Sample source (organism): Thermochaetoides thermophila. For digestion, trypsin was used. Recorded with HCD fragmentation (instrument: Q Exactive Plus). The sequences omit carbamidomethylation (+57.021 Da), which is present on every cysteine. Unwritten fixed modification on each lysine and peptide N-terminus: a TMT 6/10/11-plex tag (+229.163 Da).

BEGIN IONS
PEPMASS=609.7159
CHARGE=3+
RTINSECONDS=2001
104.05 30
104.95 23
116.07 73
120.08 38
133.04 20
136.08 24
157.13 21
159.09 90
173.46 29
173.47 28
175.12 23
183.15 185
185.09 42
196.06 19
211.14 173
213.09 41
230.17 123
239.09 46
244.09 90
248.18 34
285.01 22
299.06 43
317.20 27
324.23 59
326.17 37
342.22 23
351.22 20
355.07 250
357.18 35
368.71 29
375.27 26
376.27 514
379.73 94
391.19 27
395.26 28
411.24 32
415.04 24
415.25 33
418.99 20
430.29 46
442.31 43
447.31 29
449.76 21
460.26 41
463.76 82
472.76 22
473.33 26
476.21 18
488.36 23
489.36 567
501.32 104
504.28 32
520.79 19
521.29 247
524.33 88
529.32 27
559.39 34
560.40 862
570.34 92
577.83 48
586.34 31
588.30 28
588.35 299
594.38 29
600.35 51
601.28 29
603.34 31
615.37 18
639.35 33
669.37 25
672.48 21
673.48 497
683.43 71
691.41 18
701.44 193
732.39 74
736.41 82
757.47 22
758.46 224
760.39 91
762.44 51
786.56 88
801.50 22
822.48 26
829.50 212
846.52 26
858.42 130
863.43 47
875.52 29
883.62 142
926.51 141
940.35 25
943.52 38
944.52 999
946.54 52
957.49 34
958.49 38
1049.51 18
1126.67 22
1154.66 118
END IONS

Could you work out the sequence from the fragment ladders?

The neutral mass is 1826.126 Da for the 3+ precursor at m/z 609.7159.

y series, C-terminal residue first, counted from water plus a proton (19.018):
y1 376.27: +357.25 = K(+229.16)
y2 489.36: +113.09 = L/I
y3 560.40: +71.04 = A
y4 673.48: +113.08 = L/I
y5 786.56: +113.08 = L/I
y6 883.62: +97.06 = P
Delta (MH+ - last y): 943.51 = a stretch that the mass alone does not identify

b fragments, read from the N-terminus, starting with one proton (1.007):
b1 317.20: +316.19 = S with the terminal +229.16
b2 430.29: +113.09 = L/I
b3 501.32: +71.03 = A
b4 588.35: +87.03 = S
b5 701.44: +113.09 = L/I
b6 758.46: +57.02 = G
b7 829.50: +71.04 = A
b8 944.52: +115.02 = D
b10 1154.66: +210.14 = a mass that would fit L/I + P

The match is the peptide SLASIGADPLLALK. Its calculated mass is 1826.128 Da. The steps do not tell L from I, so the letters chosen there are not shown by the ladders.

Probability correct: 99%
Matched peaks: 944.52 (b8), 560.40 (y3), 489.36 (y2), 376.27 (y1), 673.48 (y4), 588.35 (b4), 758.46 (b6), 829.50 (b7), 701.44 (b5), 183.15 (int(PL-CO)), 211.14 (int(PL)), 883.62 (y6), 926.51 (b8-H2O), 230.17 (cleaved tag), 1154.66 (b10), 501.32 (b3), 570.34 (b4-H2O), 244.09 (int(GAD)), 786.56 (y5), 683.43 (b5-H2O), 324.23 (int(PLL)), 430.29 (b2), 442.31 (y6²⁺), 185.09 (int(DP-CO)), 213.09 (int(DP)), 326.17 (int(DPL)), 357.18 (int(IGAD)), 395.26 (int(PLLA)), 317.20 (b1), 473.33 (a3), 1126.67 (a10), 801.50 (a7)